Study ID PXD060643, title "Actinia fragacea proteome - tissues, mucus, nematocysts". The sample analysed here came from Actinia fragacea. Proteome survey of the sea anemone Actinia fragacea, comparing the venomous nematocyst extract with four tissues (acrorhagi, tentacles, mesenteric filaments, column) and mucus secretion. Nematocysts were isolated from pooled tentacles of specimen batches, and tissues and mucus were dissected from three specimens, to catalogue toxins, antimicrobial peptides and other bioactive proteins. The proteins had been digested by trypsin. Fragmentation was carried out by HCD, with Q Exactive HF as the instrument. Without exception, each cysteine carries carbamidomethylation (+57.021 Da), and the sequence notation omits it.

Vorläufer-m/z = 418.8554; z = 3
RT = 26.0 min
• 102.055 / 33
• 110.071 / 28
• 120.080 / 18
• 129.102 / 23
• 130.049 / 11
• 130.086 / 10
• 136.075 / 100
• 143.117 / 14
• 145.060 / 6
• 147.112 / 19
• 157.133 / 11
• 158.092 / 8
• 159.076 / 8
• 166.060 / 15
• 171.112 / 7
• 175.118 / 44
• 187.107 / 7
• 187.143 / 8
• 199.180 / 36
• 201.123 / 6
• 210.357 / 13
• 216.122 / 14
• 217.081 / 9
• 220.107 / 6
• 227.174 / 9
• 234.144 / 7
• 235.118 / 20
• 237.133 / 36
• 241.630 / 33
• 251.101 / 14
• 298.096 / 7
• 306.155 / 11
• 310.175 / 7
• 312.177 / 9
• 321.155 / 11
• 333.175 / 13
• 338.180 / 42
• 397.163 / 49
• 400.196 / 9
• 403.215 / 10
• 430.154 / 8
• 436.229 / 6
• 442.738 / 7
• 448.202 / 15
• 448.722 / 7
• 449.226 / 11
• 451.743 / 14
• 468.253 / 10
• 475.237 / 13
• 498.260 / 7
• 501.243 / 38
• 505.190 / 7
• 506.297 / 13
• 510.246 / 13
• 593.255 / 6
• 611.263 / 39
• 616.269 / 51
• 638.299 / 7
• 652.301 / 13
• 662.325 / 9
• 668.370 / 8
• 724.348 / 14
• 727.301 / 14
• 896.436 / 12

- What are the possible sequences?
  VHCLEDYYR
Assignment confidence: very high, 99%

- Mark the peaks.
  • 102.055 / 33 imm. E
• 110.071 / 28 imm. H
• 120.080 / 18 ?
• 129.102 / 23 ?
• 130.049 / 11 ?
• 130.086 / 10 ?
• 136.075 / 100 imm. Y
• 143.117 / 14 ?
• 145.060 / 6 ?
• 147.112 / 19 ?
• 157.133 / 11 ?
• 158.092 / 8 y(1)-NH3+
• 159.076 / 8 ?
• 166.060 / 15 ?
• 171.112 / 7 ?
• 175.118 / 44 y(1)+
• 187.107 / 7 ?
• 187.143 / 8 ?
• 199.180 / 36 ?
• 201.123 / 6 ?
• 210.357 / 13 ?
• 216.122 / 14 ?
• 217.081 / 9 ?
• 220.107 / 6 ?
• 227.174 / 9 ?
• 234.144 / 7 ?
• 235.118 / 20 ?
• 237.133 / 36 b(2)+
• 241.630 / 33 ?
• 251.101 / 14 ?
• 298.096 / 7 internal HC
• 306.155 / 11 ?
• 310.175 / 7 ?
• 312.177 / 9 ?
• 321.155 / 11 y(2)-NH3+
• 333.175 / 13 ?
• 338.180 / 42 y(2)+
• 397.163 / 49 b(3)+
• 400.196 / 9 ?
• 403.215 / 10 ?
• 430.154 / 8 ?
• 436.229 / 6 ?
• 442.738 / 7 ?
• 448.202 / 15 ?
• 448.722 / 7 ?
• 449.226 / 11 ?
• 451.743 / 14 ?
• 468.253 / 10 ?
• 475.237 / 13 ?
• 498.260 / 7 ?
• 501.243 / 38 y(3)+
• 505.190 / 7 ?
• 506.297 / 13 ?
• 510.246 / 13 b(4)+
• 593.255 / 6 ?
• 611.263 / 39 ?
• 616.269 / 51 y(4)+
• 638.299 / 7 ?
• 652.301 / 13 ?
• 662.325 / 9 ?
• 668.370 / 8 ?
• 724.348 / 14 ?
• 727.301 / 14 y(5)-H2O+
• 896.436 / 12 ?

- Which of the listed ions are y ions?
  y1, y2, y3 and y4.

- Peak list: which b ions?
  b2, b3 and b4.